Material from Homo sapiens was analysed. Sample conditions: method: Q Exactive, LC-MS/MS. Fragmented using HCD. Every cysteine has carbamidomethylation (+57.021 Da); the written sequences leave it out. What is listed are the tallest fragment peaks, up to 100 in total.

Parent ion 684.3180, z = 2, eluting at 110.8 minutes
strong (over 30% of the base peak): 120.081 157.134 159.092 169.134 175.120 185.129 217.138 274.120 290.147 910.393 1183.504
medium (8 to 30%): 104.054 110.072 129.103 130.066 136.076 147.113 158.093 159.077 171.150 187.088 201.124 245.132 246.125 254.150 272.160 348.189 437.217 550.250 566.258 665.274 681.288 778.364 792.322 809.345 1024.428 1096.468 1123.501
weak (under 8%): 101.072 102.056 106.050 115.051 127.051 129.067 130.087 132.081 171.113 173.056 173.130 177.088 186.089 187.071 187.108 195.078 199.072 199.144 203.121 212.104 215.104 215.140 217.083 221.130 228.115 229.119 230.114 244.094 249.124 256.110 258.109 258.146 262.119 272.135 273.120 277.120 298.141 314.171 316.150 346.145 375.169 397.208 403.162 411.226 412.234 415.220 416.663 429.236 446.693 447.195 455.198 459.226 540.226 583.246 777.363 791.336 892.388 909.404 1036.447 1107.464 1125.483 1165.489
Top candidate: AISWTQDEFDR (confidence 0.99)
Monoisotopic mass: 1366.6153 Da
Share of listed intensity explained: 60%
Peak annotations:
101.07,imm Q
102.06,imm E
120.08,imm F
157.13,a2
158.09,y1-NH3
159.09,imm W
173.13,internal IS-CO
175.12,y1
185.13,b2
201.12,internal IS
212.10,internal TQ-H2O
230.11,internal TQ
244.09,internal QD
246.13,internal SW-CO
249.12,internal EF-CO
254.15,b3-H2O
256.11,internal SW-H2O
272.14,y2-H2O
272.16,b3
273.12,y2-NH3
274.12,internal SW
277.12,internal EF
290.15,y2
375.17,internal SWT
437.22,y3
446.69,y7-H2O(2+)
540.23,y8-NH3(2+)
566.26,y4
583.25,y9-H2O(2+)
681.29,y5
791.34,y6-H2O
792.32,y6-NH3
809.35,y6
892.39,y7-H2O
910.39,y7
1096.47,y8
1165.49,y9-H2O
1183.50,y9